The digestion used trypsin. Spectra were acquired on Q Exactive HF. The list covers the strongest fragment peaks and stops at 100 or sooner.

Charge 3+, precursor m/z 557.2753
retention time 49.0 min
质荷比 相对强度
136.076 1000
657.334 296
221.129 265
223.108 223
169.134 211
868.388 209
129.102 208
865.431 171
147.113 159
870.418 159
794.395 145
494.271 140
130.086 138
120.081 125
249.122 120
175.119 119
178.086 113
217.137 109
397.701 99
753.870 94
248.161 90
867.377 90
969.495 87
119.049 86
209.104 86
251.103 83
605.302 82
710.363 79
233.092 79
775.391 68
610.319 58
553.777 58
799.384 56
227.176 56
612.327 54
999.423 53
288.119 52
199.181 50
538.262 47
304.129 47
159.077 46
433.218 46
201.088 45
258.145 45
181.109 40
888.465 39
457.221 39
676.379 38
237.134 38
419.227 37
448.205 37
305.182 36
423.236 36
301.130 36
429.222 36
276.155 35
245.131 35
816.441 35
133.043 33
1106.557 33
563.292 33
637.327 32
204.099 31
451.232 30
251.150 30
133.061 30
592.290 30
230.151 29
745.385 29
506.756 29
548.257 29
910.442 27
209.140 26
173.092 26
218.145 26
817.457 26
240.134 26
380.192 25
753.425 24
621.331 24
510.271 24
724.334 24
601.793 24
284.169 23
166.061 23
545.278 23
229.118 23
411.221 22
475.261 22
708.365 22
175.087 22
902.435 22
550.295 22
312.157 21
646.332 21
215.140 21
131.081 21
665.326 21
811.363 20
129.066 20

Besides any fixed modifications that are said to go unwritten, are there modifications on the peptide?
Yes (carbamidomethylation on H9).

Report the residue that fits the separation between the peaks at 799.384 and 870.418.
A difference of 71.034 is observed; it matches alanine (A), residue mass 71.037.

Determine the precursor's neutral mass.
1668.804 Da = 3 × (m/z − 1.00728).

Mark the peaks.
129.10 (y1-H2O); 130.09 (y1-NH3); 136.08 (imm. Y); 147.11 (y1); 223.11 (a2); 233.09 (b2-H2O); 251.10 (b2); 288.12 (internal SAE); 304.13 (b3-H2O); 305.18 (y3); 380.19 (internal ELH); 419.23 (y4); 451.23 (internal AELH); 553.78 (y9++); 605.30 (y5); 610.32 (y10++); 710.36 (y12++); 753.87 (y13++); 799.38 (y6); 870.42 (y7); 969.50 (y8); 1106.56 (y9)

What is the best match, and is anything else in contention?
YSAELHVAH[Carbamidomethyl]WNSAK - probable, 90%

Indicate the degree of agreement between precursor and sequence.
Against the calculated m/z of 557.2742, the error is +1.9 ppm.

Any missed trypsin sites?
Missed sites: 0.

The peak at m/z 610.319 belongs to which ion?
mz=610.319; ion=y10++; description=the last 10 residues (LHVAHWNSAK), charge 2+

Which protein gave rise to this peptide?
Carbonic anhydrase 1 (CA1, P00915), residues 115 to 128.